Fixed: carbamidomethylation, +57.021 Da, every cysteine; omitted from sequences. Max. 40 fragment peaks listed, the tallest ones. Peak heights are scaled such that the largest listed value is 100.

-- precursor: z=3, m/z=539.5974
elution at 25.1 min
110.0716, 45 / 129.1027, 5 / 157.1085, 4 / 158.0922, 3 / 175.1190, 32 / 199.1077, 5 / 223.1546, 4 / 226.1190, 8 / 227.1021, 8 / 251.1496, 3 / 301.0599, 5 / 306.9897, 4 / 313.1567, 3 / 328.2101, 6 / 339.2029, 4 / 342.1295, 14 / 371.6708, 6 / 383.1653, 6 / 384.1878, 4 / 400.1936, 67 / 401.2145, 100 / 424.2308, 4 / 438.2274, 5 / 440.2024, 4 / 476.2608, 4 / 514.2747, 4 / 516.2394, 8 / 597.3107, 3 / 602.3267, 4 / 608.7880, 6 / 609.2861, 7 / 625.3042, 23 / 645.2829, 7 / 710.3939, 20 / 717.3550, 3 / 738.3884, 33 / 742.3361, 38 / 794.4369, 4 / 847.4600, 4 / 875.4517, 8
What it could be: {"RQDPQLHPEDPER": 0.99}
Molecular formula: C67H105N23O24; Calculated mass: 1615.7703 Da; From protein: Large ribosomal subunit protein bL28m (MRPL28, Q13084); Species: Homo sapiens; Order taken from the database: R1-D3, P4-Q5, P11-E12
Explained peaks: 110.0716 (imm. H); 157.1085 (y1-H2O); 158.0922 (y1-NH3); 175.1190 (y1); 199.1077 (int. PE-CO); 223.1546 (int. LH-CO); 226.1190 (int. PQ); 227.1021 (int. PE); 251.1496 (int. LH); 313.1567 (b5^2); 339.2029 (int. PQL); 342.1295 (int. PED); 371.6708 (y6^2); 383.1653 (b3-NH3); 384.1878 (y3-NH3); 400.1936 (b3); 401.2145 (y3); 438.2274 (b7^2); 440.2024 (y7^2); 476.2608 (int. PQLH); 516.2394 (y4); 597.3107 (a5); 608.7880 (b10^2); 609.2861 (b10^2+i); 625.3042 (b5); 645.2829 (y5); 710.3939 (a6); 738.3884 (b6); 742.3361 (y6); 875.4517 (b7)

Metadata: The sample was taken from Homo sapiens. Fragmentation was carried out by HCD.